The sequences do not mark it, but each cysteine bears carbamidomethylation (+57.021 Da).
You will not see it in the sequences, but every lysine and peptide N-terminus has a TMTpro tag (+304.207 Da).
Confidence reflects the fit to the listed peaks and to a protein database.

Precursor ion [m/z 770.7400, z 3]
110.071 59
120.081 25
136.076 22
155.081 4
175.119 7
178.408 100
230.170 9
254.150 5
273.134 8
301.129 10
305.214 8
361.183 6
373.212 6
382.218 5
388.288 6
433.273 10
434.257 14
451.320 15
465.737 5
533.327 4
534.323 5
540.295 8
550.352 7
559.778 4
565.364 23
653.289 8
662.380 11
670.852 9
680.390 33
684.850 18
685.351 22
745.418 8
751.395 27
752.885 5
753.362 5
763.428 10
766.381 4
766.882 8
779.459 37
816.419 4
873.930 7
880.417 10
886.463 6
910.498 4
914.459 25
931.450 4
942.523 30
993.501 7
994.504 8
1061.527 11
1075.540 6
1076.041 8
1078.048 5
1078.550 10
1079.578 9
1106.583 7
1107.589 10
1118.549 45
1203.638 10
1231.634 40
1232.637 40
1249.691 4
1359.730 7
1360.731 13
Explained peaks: 451.320 y1+ | 565.364 y2+ | 680.390 y3+ | 779.459 y4+ | 942.523 y5+ | 1079.578 y6+ | 540.295 y6++ | 1249.691 y8+ | 434.257 b1+ | 533.327 b2+ | 751.395 b3+ | 914.459 b4+ | 1061.527 b5+ | 1118.549 b6+ | 1231.634 b7+ | 684.850 b8++ | 766.381 b9++ | 662.380 y3-H2O+ | 886.463 a4+ | 1203.638 a7+ | 273.134 internal-HY-CO | 301.129 internal-HY | 110.071 immonium H | 120.081 immonium F | 136.076 immonium Y | 305.214 whole tag | 685.351 b8++ isotope | 1232.637 b7+ isotope
Putative peptide: EVW(diox)YFGLHYVDNK
Probability correct: 90%
Formula: C97[13C]14H158N20[15N]4O29
Calculated monoisotopic mass: 2309.1978 Da
Precursor mass error: +0.2 ppm
Share of listed intensity explained: 62%
Bond coverage: 12 of 12
From protein: Ezrin (EZR, P15311)
Species: Homo sapiens
Measured neutral mass: 2309.198 Da

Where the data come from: Sample species: Homo sapiens. Protease used: trypsin. Acquisition: HCD on Orbitrap Fusion Lumos.